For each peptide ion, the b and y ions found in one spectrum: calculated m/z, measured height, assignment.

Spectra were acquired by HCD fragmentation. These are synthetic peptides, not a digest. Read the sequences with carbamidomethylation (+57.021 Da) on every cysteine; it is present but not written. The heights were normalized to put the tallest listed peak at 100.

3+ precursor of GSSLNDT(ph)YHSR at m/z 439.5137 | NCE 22
ion 145.061: 22 <b2>
ion 175.119: 4 <y1>
ion 200.109: 2 <y3++>
ion 232.093: 1 <b3>
ion 262.151: 7 <y2>
ion 281.640: 5 <y4++>
ion 372.147: 2 <y5++>
ion 399.210: 9 <y3>
ion 429.661: 12 <y6++>
ion 486.682: 100 <y7++>
ion 543.224: 46 <y8++>
ion 562.273: 8 <y4>
ion 586.740: 86 <y9++>
ion 743.287: 3 <y5>
ion 858.314: 5 <y6>
ion 972.357: 7 <y7>

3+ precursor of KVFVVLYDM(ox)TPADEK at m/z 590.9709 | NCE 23
ion 147.113: 6 <y1>
ion 228.171: 5 <b2>
ion 276.155: 24 <y2>
ion 280.140: 24 <y5++>
ion 287.192: 2 <b5++>
ion 330.664: 6 <y6++>
ion 343.734: 5 <b6++>
ion 375.239: 5 <b3>
ion 391.182: 5 <y3>
ion 404.181: 11 <y7++>
ion 425.265: 4 <b7++>
ion 461.695: 19 <y8++>
ion 474.307: 24 <b4>
ion 482.779: 4 <b8++>
ion 543.226: 48 <y9++>
ion 556.296: 11 <b9++>
ion 559.272: 100 <y5>
ion 573.376: 81 <b5>
ion 599.768: 28 <y10++>
ion 606.820: 10 <b10++>
ion 649.303: 10 <y11++>
ion 660.320: 40 <y6>
ion 686.460: 99 <b6>
ion 698.837: 1 <y12++>
ion 748.379: 3 <b13++>
ion 807.355: 20 <y7>
ion 812.900: 2 <b14++>
ion 849.523: 22 <b7>
ion 922.382: 39 <y8>
ion 964.550: 19 <b8>
ion 1085.446: 19 <y9>
ion 1111.586: 5 <b9>
ion 1198.530: 2 <y10>
ion 1212.633: 6 <b10>

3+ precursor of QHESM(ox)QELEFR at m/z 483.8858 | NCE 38
ion 175.119: 89 <y1>
ion 266.125: 10 <b2>
ion 322.187: 100 <y2>
ion 451.230: 44 <y3>
ion 482.199: 11 <b4>
ion 564.314: 74 <y4>
ion 629.235: 9 <b5>
ion 693.357: 31 <y5>
ion 821.415: 7 <y6>

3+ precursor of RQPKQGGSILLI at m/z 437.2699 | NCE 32
ion 132.102: 100 <y1>
ion 245.186: 35 <y2>
ion 285.167: 75 <b2>
ion 319.690: 5 <b5++>
ion 348.201: 3 <b6++>
ion 376.712: 8 <b7++>
ion 382.220: 7 <b3>
ion 420.228: 30 <b8++>
ion 476.770: 60 <b9++>
ion 510.315: 50 <b4>
ion 533.312: 15 <b10++>
ion 638.373: 22 <b5>
ion 695.395: 8 <b6>
ion 752.416: 13 <b7>
ion 839.448: 15 <b8>
ion 952.532: 23 <b9>
ion 1065.616: 15 <b10>

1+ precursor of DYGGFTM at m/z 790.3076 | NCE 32
ion 150.058: 12 <y1>
ion 251.106: 100 <y2>
ion 279.098: 32 <b2>
ion 336.119: 31 <b3>
ion 393.140: 68 <b4>
ion 512.217: 22 <y5>
ion 540.209: 12 <b5>
ion 641.257: 9 <b6>

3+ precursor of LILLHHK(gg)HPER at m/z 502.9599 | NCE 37
ion 175.119: 36 <y1>
ion 201.111: 2 <y3++>
ion 227.175: 40 <b2>
ion 269.640: 2 <y4++>
ion 304.162: 5 <y2>
ion 340.259: 6 <b3>
ion 364.234: 28 <b6++>
ion 390.709: 3 <y5++>
ion 401.214: 72 <y3>
ion 459.239: 56 <y6++>
ion 527.768: 77 <y7++>
ion 538.273: 59 <y4>
ion 584.310: 25 <y8++>
ion 640.852: 50 <y9++>
ion 697.394: 20 <y10++>
ion 780.411: 73 <y5>
ion 917.470: 100 <y6>
ion 1054.529: 19 <y7>
ion 1167.613: 4 <y8>